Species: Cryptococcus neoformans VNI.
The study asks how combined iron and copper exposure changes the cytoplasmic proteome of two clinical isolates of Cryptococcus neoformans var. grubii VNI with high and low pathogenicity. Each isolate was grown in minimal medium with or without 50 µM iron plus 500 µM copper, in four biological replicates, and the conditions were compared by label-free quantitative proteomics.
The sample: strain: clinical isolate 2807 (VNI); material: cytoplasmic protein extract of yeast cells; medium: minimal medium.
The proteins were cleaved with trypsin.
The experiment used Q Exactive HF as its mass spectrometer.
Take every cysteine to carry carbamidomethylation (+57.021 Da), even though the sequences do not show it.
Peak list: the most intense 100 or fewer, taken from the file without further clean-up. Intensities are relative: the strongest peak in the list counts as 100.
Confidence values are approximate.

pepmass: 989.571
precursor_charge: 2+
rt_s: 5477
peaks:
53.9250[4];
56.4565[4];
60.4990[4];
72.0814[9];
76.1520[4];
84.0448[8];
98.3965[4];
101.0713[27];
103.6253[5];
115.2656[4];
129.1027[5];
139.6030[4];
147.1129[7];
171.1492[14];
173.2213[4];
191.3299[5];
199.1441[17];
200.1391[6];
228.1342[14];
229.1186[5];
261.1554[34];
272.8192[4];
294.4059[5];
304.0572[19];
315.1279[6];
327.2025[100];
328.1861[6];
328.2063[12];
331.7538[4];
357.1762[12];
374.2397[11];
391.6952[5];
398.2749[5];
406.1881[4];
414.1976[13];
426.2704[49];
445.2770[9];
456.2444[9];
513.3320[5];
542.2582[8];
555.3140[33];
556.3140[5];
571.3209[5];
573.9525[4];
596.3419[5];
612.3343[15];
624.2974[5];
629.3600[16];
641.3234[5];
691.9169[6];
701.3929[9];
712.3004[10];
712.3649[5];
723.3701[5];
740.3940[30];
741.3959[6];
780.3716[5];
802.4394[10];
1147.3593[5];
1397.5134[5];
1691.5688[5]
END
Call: VVQVEGQPIILTGAQAINK (very strong)
Modified residues: none
Share of listed intensity explained: 73%
Backbone bonds with an ion: 12 of 18
Protein: Acetyl-CoA carboxylase/biotin carboxylase (CNAG_05759, J9VTZ1)
Residues: 1746-1764
Organism: Cryptococcus neoformans
Identified fragments:
- imm(V), 72.0814
- imm(E-H2O), 84.0448
- imm(Q), 101.0713
- y1-H2O, 129.1027
- y1, 147.1129
- a2, 171.1492
- b2, 199.1441
- internal-VQ-CO, 200.1391
- internal-VQ, 228.1342
- internal-VE, 229.1186
- y2, 261.1554
- internal-EGQ, 315.1279
- b3, 327.2025
- b3 isotope, 328.2063
- internal-QVE, 357.1762
- y3, 374.2397
- a4, 398.2749
- internal-QVEG, 414.1976
- b4, 426.2704
- y4, 445.2770
- internal-VQVE, 456.2444
- b5, 555.3140
- b5 isotope, 556.3140
- b6, 612.3343
- y7, 701.3929
- b7-NH3, 723.3701
- b7, 740.3940
- b7 isotope, 741.3959
- y8, 802.4394